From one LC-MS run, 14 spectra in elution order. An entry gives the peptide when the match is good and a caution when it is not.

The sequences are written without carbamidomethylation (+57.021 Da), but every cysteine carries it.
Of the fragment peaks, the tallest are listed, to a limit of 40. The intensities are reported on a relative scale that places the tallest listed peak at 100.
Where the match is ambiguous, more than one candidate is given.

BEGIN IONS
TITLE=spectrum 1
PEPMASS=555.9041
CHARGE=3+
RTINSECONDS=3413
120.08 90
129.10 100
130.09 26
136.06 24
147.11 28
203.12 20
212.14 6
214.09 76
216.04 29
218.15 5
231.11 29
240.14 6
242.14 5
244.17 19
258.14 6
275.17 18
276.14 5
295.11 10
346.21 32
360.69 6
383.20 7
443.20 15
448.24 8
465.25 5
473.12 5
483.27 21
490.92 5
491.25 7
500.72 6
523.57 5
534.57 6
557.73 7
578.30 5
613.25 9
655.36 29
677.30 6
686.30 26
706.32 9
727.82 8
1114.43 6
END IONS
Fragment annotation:
mz,ion
147.11,y1
218.15,y2
275.17,y3
346.21,y4
483.27,y5
242.14,y5++
655.36,y7
557.73,y10++
686.30,y12++
295.11,b2
129.10,y1-H2O
130.09,y1-NH3
258.14,y3-NH3
613.25,y11-H2O++
677.30,y12-H2O++
231.11,b2-CH4SO
534.57,precursor-CH4SO+++
276.14,internal M(+15.99)K
120.08,Imm-F
216.04,Imm-Y(ph)
Ranking: {"FM(+15.99)KEDTY(+79.97)TAHAGAK": 0.75, "FM(+15.99)KEDT(+79.97)YTAHAGAK": 0.25}

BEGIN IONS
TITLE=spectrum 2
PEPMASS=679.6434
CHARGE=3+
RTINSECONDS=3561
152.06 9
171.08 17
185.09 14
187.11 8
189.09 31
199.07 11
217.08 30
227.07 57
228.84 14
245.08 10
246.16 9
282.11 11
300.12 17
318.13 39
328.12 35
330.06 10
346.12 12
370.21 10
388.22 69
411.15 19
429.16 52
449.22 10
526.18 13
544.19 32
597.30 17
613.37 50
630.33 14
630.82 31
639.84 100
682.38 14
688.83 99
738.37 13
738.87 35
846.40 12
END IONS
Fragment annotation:
mz,ion
388.22,y4
613.37,y6
688.83,y12++
738.37,y13++
846.40,y15++
245.08,b2
346.12,b3
187.11,y2-NH3
370.21,y4-H2O
682.38,y7-H3PO4
639.84,y12-H3PO4++
227.07,b2-H2O
328.12,b3-H2O
429.16,b4-H2O
544.19,b5-H2O
217.08,a2
318.13,a3
185.09,internal PS
597.30,internal PENQK
Ranking: {"(+42.01)-SDTTDVPENQKS(+79.97)PKPSGK": 0.90}
Share of listed intensity explained: 73% | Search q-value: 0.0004

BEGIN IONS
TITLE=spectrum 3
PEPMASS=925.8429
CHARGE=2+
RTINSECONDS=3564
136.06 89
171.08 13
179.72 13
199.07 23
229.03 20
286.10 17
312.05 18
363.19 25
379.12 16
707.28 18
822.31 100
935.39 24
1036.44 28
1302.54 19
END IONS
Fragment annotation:
mz,ion
363.19,y3
707.28,y6
822.31,y7
935.39,y8
1036.44,y9
199.07,b2-H3PO4
286.10,b3-H3PO4
Ranking: {"ES(+79.97)SESSQTIDDNDSEK": 0.40, "ESS(+79.97)ESSQTIDDNDSEK": 0.25, "ESSESS(+79.97)QTIDDNDSEK": 0.10, "ESSES(+79.97)SQTIDDNDSEK": 0.10}

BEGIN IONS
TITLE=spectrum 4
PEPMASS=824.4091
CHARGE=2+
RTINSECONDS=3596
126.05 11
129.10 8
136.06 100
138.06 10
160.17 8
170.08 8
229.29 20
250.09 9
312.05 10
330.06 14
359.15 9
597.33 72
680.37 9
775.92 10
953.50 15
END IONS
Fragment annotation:
mz,ion
597.33,y5
359.15,b4
129.10,y1-H2O
680.37,y6-H3PO4
953.50,b10-H3PO4
Ranking: {"ASAELAAQKT(+79.97)PPQQK": 0.55, "something unlisted": 0.45}

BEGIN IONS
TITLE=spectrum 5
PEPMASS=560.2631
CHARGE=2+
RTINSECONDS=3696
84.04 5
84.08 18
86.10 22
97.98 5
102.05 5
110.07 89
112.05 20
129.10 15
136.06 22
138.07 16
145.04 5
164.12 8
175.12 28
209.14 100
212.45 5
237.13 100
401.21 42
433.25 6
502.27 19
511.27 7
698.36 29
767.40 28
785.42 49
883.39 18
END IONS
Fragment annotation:
mz,ion
175.12,y1
401.21,y3
502.27,y4
883.39,y7
237.13,b2
785.42,y7-H3PO4
433.25,b4-H2O
209.14,a2
511.27,precursor-H3PO4++
84.04,Imm-E-H2O
86.10,Imm-L/I
102.05,Imm-E
110.07,Imm-H
Ranking: {"HVTIS(+79.97)TPER": 0.45, "HVT(+79.97)ISTPER": 0.30, "HVTIST(+79.97)PER": 0.25}

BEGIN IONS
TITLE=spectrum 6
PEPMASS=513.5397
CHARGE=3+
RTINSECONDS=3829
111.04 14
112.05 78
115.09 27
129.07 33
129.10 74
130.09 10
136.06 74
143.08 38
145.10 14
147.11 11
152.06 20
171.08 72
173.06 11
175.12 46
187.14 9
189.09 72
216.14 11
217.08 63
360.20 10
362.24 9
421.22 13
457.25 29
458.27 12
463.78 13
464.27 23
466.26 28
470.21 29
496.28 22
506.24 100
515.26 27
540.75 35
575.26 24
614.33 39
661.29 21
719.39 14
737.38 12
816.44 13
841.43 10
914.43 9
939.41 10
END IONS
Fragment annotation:
mz,ion
175.12,y1
914.43,y7
506.24,y8++
217.08,b2
719.39,y6-H3PO4
360.20,y6-H3PO4++
816.44,y7-H3PO4
457.25,y8-H3PO4++
540.75,y9-H3PO4++
189.09,a2
Ranking: {"TDGSS(+79.97)PPHS(+79.97)PQLR": 0.98}
Share of listed intensity explained: 33%

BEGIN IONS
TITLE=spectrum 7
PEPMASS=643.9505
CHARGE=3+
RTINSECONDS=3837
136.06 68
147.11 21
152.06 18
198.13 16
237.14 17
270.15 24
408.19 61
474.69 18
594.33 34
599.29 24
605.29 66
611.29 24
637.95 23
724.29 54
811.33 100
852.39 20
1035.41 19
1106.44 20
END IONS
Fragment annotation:
mz,ion
147.11,y1
408.19,y3
724.29,y7
811.33,y8
474.69,y9++
1035.41,y10
1106.44,y11
852.39,y17-H3PO4++
198.13,b2-H3PO4
611.29,precursor-H3PO4+++
637.95,precursor-H2O+++
Ranking: {"KS(+79.97)SLSQIASHSGGSDTCK": 0.50, "KSSLS(+79.97)QIASHSGGSDTCK": 0.25, "KSS(+79.97)LSQIASHSGGSDTCK": 0.20}

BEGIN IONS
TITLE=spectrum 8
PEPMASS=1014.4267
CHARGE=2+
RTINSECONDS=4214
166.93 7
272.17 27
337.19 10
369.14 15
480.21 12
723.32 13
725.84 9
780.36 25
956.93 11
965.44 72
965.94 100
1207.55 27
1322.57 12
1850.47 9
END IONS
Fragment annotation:
mz,ion
272.17,y2
780.36,y7
1207.55,y12
1322.57,y13
725.84,y14++
480.21,b5-H3PO4
723.32,b7-H3PO4
965.44,precursor-H3PO4++
965.94,precursor-H3PO4++ isotope
Ranking: {"(-17.03)-QAS(+79.97)LDKDGGNAQGYSSNPR": 0.90}
Share of listed intensity explained: 85% | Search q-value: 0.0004

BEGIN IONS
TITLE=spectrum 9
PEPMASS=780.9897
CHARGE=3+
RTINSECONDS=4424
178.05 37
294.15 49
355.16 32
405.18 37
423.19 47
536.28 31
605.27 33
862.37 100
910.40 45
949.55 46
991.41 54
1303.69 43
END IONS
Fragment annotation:
mz,ion
294.15,y2
423.19,y3
536.28,y4
605.27,b5
862.37,b7
991.41,b8
405.18,y3-H2O
Ranking: {"FRDADQEETTS(+79.97)ATDSAIEM(+15.99)K": 0.25, "FRDADQEETTSATDS(+79.97)AIEM(+15.99)K": 0.20, "FRDADQEETT(+79.97)SATDSAIEM(+15.99)K": 0.15, "FRDADQEETTSAT(+79.97)DSAIEM(+15.99)K": 0.15, "something unlisted": 0.25}

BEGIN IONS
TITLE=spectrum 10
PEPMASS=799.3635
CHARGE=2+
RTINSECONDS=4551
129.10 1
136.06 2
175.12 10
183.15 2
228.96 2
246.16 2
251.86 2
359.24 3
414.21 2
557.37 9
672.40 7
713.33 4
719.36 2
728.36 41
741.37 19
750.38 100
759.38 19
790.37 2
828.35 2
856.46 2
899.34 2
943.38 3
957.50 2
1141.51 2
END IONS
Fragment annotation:
mz,ion
175.12,y1
246.16,y2
359.24,y3
557.37,y5
672.40,y6
414.21,b3
856.46,y8-H3PO4
957.50,y9-H3PO4
713.33,b6-H3PO4
828.35,b7-H3PO4
943.38,b8-H3PO4
1141.51,b10-H3PO4
750.38,precursor-H3PO4++
790.37,precursor-H2O++
Ranking: {"(+42.01)-TNRETS(+79.97)DDVVIAR": 0.85, "(+42.01)-TNRET(+79.97)SDDVVIAR": 0.15}
Share of listed intensity explained: 62%

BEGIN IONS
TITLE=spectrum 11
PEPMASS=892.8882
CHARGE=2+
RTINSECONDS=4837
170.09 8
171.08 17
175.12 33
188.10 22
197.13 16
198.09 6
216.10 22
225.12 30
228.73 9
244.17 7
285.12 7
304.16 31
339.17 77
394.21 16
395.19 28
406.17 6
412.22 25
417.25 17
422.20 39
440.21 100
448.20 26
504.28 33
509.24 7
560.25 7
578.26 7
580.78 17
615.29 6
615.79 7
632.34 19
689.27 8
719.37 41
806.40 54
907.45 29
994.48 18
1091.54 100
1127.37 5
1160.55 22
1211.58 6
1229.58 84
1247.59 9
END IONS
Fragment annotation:
mz,ion
175.12,y1
304.16,y2
417.25,y3
504.28,y4
632.34,y5
719.37,y6
806.40,y7
907.45,y8
994.48,y9
1091.54,y10
225.12,b2
339.17,b3
440.21,b4
1160.55,y11-H3PO4
580.78,y11-H3PO4++
1247.59,y12-H3PO4
422.20,b4-H2O
509.24,b5-H2O
197.13,a2
412.22,a4
188.10,internal NT-CO
198.09,internal NT-H2O
216.10,internal NT
Ranking: {"(-17.03)-QLNTSS(+79.97)PSTSSQSLER": 0.99}
Share of listed intensity explained: 75%

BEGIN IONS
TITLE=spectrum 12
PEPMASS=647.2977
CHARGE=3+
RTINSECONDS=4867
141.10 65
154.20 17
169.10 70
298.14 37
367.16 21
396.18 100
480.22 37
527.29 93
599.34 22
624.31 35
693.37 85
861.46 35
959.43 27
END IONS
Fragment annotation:
mz,ion
527.29,y5
396.18,y7++
959.43,y9
480.22,y9++
693.37,y7-H3PO4
861.46,y9-H3PO4
141.10,internal AP-CO
169.10,internal AP
298.14,internal APE
Ranking: {"EDAPEASIPAPAPS(+79.97)PPASR": 0.60, "something unlisted": 0.40}

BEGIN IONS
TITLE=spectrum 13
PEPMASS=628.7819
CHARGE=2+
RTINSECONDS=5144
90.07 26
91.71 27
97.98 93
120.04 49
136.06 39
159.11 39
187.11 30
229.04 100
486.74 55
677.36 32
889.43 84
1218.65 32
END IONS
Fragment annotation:
mz,ion
677.36,y5
889.43,y7
187.11,b2
486.74,y8-H3PO4++
159.11,a2
Ranking: {"SVT(+79.97)PDYEPLR": 0.90}
Share of listed intensity explained: 40% | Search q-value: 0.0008

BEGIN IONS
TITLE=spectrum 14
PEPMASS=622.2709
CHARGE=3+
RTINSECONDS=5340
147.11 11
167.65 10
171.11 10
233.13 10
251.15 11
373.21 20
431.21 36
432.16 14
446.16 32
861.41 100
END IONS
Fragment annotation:
mz,ion
147.11,y1
373.21,y3
861.41,y7
431.21,y7++
446.16,b7++
251.15,internal IH
Ranking: {"T(+79.97)PCSDIHIPYNNPEK": 0.70, "TPCS(+79.97)DIHIPYNNPEK": 0.20}

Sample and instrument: The material is from Caenorhabditis elegans. Conditions of this sample: material: whole animals, neuronal proteins labelled by TurboID; genotype: pkc-1(nj3) loss of function; pan-neuronal TurboID; time: young adult; extract: streptavidin-enriched proteins, phosphopeptides. Enzymatic digestion was performed using trypsin. Instrument: Q Exactive HF; fragmentation: HCD.